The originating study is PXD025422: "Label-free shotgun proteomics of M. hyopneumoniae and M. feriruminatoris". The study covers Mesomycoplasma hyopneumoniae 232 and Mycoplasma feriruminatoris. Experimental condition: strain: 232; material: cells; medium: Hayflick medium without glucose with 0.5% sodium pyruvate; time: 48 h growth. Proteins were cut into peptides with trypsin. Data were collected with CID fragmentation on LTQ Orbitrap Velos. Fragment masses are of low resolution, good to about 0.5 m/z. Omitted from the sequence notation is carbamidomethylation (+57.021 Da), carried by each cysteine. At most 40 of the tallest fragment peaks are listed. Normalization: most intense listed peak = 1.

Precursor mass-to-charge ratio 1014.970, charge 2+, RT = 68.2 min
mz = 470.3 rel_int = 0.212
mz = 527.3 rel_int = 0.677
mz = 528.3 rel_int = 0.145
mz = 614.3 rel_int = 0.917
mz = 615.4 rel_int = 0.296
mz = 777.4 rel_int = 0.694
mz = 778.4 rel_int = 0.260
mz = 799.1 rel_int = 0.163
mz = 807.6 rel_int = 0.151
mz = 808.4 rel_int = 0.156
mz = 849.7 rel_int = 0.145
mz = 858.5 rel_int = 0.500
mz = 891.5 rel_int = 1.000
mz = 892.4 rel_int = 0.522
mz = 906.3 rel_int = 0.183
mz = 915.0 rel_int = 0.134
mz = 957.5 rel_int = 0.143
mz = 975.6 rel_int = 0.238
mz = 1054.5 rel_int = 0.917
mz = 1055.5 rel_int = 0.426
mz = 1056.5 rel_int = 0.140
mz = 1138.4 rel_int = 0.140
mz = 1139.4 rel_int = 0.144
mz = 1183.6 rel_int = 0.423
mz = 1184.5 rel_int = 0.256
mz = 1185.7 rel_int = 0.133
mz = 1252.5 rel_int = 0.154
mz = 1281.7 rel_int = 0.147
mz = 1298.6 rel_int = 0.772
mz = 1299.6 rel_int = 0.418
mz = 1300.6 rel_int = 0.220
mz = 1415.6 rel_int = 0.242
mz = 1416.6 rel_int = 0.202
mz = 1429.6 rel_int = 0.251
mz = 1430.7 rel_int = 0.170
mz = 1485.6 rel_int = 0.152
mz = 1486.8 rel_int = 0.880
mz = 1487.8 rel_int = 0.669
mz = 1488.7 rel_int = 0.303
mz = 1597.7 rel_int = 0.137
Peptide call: AEITQGMDEYNYSGPVVR, near certain
Elemental formula: C87H133N23O31S | Theoretical neutral mass: 2027.9259 Da | Share of listed intensity explained: 88% | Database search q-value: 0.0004 | Protein: Phosphotriesterase-related protein (mhp389, Q600R5) | Residues: 124-141 | Measured neutral mass: 2027.925 Da | Termini: one end was not made by the enzyme
Labelled peaks:
- y4+, 470.3
- y5+, 527.3
- y5+ isotope, 528.3
- y6+, 614.3
- y6+ isotope, 615.4
- y7+, 777.4
- y7+ isotope, 778.4
- y14-H2O++, 799.1
- y14++, 808.4
- y15++, 858.5
- y8+, 891.5
- y8+ isotope, 892.4
- y16++, 915.0
- b9-H2O+, 957.5
- y9+, 1054.5
- y9+ isotope, 1055.5
- b10+, 1138.4
- y10+, 1183.6
- y10+ isotope, 1184.5
- b11+, 1252.5
- y11-NH3+, 1281.7
- y11+, 1298.6
- y11+ isotope, 1299.6
- b12+, 1415.6
- b12+ isotope, 1416.6
- y12+, 1429.6
- y12+ isotope, 1430.7
- b13-NH3+, 1485.6
- y13+, 1486.8
- y13+ isotope, 1487.8
- y14-NH3+, 1597.7